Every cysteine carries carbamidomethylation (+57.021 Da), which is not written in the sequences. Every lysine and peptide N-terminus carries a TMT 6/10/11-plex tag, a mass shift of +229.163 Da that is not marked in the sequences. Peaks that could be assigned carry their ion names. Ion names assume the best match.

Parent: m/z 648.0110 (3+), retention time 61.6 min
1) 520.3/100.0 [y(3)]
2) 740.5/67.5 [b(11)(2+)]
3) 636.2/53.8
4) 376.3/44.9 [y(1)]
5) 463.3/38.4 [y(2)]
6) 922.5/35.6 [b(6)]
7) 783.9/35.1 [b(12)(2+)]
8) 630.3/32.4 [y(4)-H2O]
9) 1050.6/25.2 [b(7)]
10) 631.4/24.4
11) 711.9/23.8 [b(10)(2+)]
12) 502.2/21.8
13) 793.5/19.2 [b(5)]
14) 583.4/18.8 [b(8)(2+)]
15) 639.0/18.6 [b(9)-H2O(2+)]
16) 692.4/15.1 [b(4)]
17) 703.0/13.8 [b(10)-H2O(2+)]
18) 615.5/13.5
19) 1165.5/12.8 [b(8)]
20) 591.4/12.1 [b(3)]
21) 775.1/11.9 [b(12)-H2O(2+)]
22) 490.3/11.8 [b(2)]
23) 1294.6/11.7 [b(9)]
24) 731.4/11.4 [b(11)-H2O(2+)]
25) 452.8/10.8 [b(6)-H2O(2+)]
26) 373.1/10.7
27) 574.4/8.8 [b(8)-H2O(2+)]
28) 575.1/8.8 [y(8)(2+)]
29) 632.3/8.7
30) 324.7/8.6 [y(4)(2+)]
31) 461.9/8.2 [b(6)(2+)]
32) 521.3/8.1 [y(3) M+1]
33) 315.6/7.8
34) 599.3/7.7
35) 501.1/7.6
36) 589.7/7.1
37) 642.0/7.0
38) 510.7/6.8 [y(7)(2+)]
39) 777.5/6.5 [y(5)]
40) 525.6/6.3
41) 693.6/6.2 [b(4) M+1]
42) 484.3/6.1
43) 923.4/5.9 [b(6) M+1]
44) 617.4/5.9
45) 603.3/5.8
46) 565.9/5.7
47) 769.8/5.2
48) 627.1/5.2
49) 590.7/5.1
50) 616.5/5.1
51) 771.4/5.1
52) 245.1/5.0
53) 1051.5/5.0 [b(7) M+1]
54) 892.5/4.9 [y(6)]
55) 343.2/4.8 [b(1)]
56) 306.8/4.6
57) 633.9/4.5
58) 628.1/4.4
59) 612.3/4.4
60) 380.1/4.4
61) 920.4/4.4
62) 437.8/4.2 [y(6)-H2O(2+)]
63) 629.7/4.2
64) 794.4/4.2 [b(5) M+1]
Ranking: {"LFTTTEQDEQGSK": 0.99}
Mods: only the fixed ones
Intensity explained: 72%
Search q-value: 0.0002
Protein's organism: Homo sapiens
Residues whose order the peaks leave open: none

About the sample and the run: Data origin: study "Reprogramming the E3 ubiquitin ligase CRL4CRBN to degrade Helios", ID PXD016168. The sample derives from Homo sapiens. The sample: run type: fraction series; strain: Jurkat; material: cells; health: T-cell acute lymphoblastic leukemia cell line; time: 4 hours; tmt channels: vehicle (DMSO) x3, ALV1 1 µM, ALV2 1 µM; fraction: 4. Protease used: trypsin. Tandem mass spectra were obtained on Orbitrap Fusion Lumos by means of CID fragmentation. Low-resolution MS/MS; allow 0.5 m/z on fragment masses.